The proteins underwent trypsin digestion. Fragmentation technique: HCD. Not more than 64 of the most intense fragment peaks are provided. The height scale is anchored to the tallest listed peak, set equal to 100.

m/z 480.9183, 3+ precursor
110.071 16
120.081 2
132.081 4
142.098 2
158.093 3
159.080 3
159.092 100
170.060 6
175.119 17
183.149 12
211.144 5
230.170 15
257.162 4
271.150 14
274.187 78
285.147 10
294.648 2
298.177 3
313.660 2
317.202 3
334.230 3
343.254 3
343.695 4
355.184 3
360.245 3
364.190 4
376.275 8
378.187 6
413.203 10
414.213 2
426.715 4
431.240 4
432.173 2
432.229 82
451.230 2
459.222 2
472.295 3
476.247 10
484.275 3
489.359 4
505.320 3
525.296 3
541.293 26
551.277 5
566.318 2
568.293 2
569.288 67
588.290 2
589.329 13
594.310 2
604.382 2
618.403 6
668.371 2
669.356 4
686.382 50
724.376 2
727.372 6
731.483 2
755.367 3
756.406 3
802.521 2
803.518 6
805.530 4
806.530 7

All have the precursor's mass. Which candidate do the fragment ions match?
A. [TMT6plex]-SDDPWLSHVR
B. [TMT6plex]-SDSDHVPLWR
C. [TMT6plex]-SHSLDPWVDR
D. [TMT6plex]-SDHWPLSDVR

Answer D: [TMT6plex]-SDHWPLSDVR.

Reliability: near certain, 99%
Peak annotations: {"110.071": "immonium H", "158.093": "y(1)-NH3+", "159.092": "immonium W", "175.119": "y(1)+", "183.149": "int. PL-CO", "211.144": "int. PL", "230.170": "tag ion", "257.162": "y(2)-NH3+", "274.187": "y(2)+", "285.147": "b(3)++", "298.177": "int. PLS", "317.202": "b(1)+", "343.695": "y(6)++", "378.187": "b(4)++", "413.203": "int. PLSD", "426.715": "b(5)++", "432.229": "b(2)+", "459.222": "y(4)-NH3+", "476.247": "y(4)+", "541.293": "a(3)+", "551.277": "b(3)-H2O+", "569.288": "b(3)+", "589.329": "y(5)+", "668.371": "y(6)-H2O+", "669.356": "y(6)-NH3+", "686.382": "y(6)+", "727.372": "a(4)+", "755.367": "b(4)+"}